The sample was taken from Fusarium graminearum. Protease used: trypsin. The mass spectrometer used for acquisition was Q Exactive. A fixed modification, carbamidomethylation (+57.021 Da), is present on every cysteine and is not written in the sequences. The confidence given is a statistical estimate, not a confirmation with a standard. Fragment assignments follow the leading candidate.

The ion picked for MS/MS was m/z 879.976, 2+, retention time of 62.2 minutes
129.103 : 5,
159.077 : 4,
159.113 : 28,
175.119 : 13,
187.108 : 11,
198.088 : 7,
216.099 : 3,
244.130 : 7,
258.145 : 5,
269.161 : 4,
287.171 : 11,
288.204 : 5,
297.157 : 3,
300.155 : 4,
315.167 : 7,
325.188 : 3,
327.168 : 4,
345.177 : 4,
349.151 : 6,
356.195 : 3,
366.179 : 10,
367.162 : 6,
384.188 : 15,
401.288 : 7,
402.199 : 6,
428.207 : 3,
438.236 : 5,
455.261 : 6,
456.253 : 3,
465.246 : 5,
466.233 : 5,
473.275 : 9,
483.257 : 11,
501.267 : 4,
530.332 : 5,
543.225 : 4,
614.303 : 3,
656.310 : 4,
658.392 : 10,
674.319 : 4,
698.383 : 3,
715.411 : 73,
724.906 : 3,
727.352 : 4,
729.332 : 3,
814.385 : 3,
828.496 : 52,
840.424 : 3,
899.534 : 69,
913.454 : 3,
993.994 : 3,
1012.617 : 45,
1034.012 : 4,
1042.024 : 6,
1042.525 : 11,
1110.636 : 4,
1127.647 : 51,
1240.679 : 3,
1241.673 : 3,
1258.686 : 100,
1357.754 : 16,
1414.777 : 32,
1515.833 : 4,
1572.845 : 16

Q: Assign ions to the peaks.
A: 175.119 y1 +R | 288.204 y2 +L | 401.288 y3 +L | 530.332 y4 +E | 658.392 y5 +Q | 715.411 y6 +G | 828.496 y7 +I | 899.534 y8 +A | 1012.617 y9 +L | 1127.647 y10 +D | 1258.686 y11 +M | 1357.754 y12 +V | 1414.777 y13 +G | 1515.833 y14 +T | 1572.845 y15 +G | 187.108 b2 +SV | 244.130 b3 +G | 345.177 b4 +T | 402.199 b5 +G | 501.267 b6 +V | 698.383 y6-NH3 | 1240.679 y11-H2O | 327.168 b4-H2O | 384.188 b5-H2O | 483.257 b6-H2O | 614.303 b7-H2O | 729.332 b8-H2O | 913.454 b10-H2O | 159.113 a2 | 473.275 a6 | 159.077 internal GT | 198.088 internal GTG-H2O | 216.099 internal GTG | 258.145 internal VGT | 300.155 internal DLA | 315.167 internal VGTG | 1241.673 y11-H2O iso1

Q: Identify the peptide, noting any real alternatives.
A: SVGTGVMDLAIGQELLR
Confidence: 99%

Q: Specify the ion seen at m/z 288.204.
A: m/z 288.204 represents y2, namely the last 2 residues (LR), charge 1+.

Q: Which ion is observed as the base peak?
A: m/z 1258.686: y11, the last 11 residues (MDLAIGQELLR), charge 1+.

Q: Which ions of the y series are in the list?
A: y1, y2, y3, y4, y5, y6, y7, y8, y9, y10, y11, y12, y13, y14 and y15.